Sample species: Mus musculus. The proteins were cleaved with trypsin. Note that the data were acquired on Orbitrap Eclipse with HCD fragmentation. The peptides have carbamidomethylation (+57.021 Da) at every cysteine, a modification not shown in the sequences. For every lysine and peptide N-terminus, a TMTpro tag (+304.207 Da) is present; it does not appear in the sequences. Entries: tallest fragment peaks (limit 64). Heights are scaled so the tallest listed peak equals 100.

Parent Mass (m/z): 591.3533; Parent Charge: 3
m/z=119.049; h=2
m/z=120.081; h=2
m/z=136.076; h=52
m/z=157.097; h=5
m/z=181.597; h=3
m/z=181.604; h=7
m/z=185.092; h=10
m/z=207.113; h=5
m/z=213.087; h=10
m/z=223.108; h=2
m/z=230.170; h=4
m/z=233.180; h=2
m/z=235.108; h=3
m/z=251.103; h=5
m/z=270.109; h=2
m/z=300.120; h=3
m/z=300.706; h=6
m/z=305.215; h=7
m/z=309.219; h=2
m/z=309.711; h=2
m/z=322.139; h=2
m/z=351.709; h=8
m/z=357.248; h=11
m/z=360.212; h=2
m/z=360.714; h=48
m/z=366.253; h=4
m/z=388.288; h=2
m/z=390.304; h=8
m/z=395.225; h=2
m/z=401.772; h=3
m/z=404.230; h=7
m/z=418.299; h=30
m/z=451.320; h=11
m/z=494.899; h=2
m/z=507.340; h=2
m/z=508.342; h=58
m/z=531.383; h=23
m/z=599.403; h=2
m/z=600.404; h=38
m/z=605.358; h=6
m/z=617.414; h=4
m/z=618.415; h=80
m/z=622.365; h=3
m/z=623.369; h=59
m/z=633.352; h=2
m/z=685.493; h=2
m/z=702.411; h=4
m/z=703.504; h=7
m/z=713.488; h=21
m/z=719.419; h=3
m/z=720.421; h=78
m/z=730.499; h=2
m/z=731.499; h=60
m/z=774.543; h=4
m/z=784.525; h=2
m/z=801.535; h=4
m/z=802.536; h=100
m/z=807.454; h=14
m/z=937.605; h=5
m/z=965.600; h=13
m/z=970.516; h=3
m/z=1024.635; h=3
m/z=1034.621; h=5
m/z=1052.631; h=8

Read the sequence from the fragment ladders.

The precursor, m/z 591.3533 with charge state 3+, has neutral mass 1771.038 Da.

y series, C-terminal residue first, counted from water plus a proton (19.018):
y1 451.320: +432.302 = K(+304.21)
y2 508.342: +57.022 = G
y3 623.369: +115.027 = D
y4 720.421: +97.052 = P
y5 807.454: +87.033 = S
y6 970.516: +163.062 = Y
What is left from the last y ion to MH+: 801.53 = a gap (residues unknown)

For the b series, read from the N-terminus and start from a proton (1.007):
b1 418.299: +417.292 = L/I with the terminal +304.21
b2 531.383: +113.084 = L/I
b3 618.415: +87.032 = S
b4 731.499: +113.084 = L/I
b5 802.536: +71.037 = A
b6 965.600: +163.064 = Y
b7 1052.631: +87.031 = S

The spectrum matches ILSIAYSPDGK, whose calculated mass is 1771.038 Da. The mass differences alone cannot distinguish L from I.

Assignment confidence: 0.99
Assigned peaks: 136.076: Y immonium | 157.097: internal SP-CO | 185.092: internal SP | 207.113: internal AY-CO | 213.087: internal PD | 223.108: internal YS-CO | 235.108: internal AY | 251.103: internal YS | 270.109: internal PDG | 300.120: internal SPD | 305.215: cleaved tag | 322.139: internal AYS | 351.709: y4-H2O++ | 360.714: y4++ | 390.304: a1 | 395.225: y5-H2O++ | 404.230: y5++ | 418.299: b1 | 451.320: y1 | 508.342: y2 | 531.383: b2 | 600.404: b3-H2O | 605.358: y3-H2O | 618.415: b3 | 623.369: y3 | 702.411: y4-H2O | 703.504: a4 | 713.488: b4-H2O | 720.421: y4 | 731.499: b4 | 774.543: a5 | 784.525: b5-H2O | 802.536: b5 | 807.454: y5 | 937.605: a6 | 965.600: b6 | 970.516: y6 | 1024.635: a7 | 1034.621: b7-H2O | 1052.631: b7